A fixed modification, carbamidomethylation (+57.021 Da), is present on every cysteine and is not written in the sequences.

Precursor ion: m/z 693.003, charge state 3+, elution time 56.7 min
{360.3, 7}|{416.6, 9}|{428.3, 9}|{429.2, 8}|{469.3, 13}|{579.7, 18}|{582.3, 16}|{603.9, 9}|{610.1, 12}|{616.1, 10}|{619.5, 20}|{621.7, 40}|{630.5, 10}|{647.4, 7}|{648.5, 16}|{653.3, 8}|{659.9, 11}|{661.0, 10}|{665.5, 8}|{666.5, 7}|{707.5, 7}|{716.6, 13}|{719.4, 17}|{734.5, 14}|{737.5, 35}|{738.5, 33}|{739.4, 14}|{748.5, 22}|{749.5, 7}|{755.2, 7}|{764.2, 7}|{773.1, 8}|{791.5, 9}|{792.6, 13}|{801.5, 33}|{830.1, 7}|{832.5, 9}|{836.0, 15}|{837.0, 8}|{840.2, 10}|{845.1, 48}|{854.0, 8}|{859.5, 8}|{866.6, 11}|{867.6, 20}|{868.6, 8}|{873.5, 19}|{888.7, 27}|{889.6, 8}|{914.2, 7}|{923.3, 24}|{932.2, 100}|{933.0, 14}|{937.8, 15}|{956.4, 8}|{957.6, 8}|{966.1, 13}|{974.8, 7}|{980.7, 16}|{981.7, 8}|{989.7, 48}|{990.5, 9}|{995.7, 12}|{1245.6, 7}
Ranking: {"VDSSSGLGDYLELHIHQGK, carrying a sodium ion in place of a proton (+21.982 Da) at an undetermined site": "90%"}
Precursor neutral mass: 2075.987 Da
What each peak is: 360.3 y6²⁺ | 469.3 y4 | 582.3 y5 | 619.5 y10²⁺ | 621.7 y17³⁺ | 707.5 y12-H2O²⁺ | 716.6 y12²⁺ | 719.4 y6 | 748.5 b14²⁺ | 773.1 y13²⁺ | 801.5 y14²⁺ | 832.5 y7 | 840.2 b9 | 845.1 y15²⁺ | 873.5 b16²⁺ | 888.7 y16²⁺ | 932.2 y17²⁺ | 937.8 b17²⁺ | 966.1 b18²⁺ | 989.7 y18²⁺ | 1245.6 b12

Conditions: The study's record names Mus musculus and Rattus norvegicus. Conditions of this sample: material: brain membrane fraction; treatment: affinity purification with anti-NXPH3; method: Orbitrap Elite, CID top10. Protease for the digest: trypsin. Fragmentation: CID. Fragments were measured at unit resolution, so match them within 0.5 m/z.